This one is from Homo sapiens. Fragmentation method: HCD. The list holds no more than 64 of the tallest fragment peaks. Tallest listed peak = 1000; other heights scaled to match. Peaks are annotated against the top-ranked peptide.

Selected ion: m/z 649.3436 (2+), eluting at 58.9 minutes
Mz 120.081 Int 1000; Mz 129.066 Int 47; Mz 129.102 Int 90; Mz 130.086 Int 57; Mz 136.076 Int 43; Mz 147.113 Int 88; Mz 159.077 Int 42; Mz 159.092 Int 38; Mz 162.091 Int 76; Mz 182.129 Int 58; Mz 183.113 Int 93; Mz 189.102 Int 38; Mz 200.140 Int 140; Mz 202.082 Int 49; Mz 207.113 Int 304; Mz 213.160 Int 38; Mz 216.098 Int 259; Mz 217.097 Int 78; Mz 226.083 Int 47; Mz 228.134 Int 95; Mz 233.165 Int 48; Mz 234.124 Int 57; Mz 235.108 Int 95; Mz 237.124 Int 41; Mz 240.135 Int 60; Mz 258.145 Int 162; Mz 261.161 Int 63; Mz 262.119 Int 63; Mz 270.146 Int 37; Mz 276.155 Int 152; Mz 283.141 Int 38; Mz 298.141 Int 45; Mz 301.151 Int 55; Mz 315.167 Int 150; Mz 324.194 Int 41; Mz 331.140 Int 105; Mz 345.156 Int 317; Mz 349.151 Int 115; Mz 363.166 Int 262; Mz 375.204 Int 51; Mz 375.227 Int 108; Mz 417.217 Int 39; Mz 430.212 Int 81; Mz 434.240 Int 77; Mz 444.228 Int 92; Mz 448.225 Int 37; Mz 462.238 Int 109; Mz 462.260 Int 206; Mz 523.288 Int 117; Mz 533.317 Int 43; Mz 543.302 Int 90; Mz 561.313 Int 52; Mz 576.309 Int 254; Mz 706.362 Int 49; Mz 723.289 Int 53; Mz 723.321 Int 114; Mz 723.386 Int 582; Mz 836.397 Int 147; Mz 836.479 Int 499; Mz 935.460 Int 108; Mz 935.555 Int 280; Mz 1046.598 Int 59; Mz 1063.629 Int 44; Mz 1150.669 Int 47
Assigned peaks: 147.113 = y1, 276.155 = y2, 375.227 = y3, 462.260 = y4, 576.309 = y5, 235.108 = b2, 363.166 = b3, 462.238 = b4, 129.102 = y1-H2O, 130.086 = y1-NH3, 258.145 = y2-H2O, 523.288 = y9-H2O++, 217.097 = b2-H2O, 345.156 = b3-H2O, 444.228 = b4-H2O, 207.113 = a2, 434.240 = a4, 200.140 = int. QV-CO, 202.082 = int. NS, 213.160 = int. VI, 216.098 = int. SQ, 228.134 = int. QV, 233.165 = int. IF-CO, 234.124 = int. FN-CO, 261.161 = int. IF, 262.119 = int. FN, 283.141 = int. NSV-H2O, 301.151 = int. NSV, 315.167 = int. SQV, 331.140 = int. FNS-H2O, 349.151 = int. FNS, 375.204 = int. IFN, 120.081 = immonium F
Assignment: FSQVIFNSVEK (confident)
Chemical formula: C60H92N14O18; Calculated mass: 1296.6714 Da; Precursor error: +1.0 ppm; Matched intensity: 62%; Source protein: Calcium-binding and coiled-coil domain-containing protein 2 (CALCOCO2, Q13137); Organism: Homo sapiens; Observed mass: 1296.673 Da; Order not fixed by the main ion series: F1-S2, I5-F6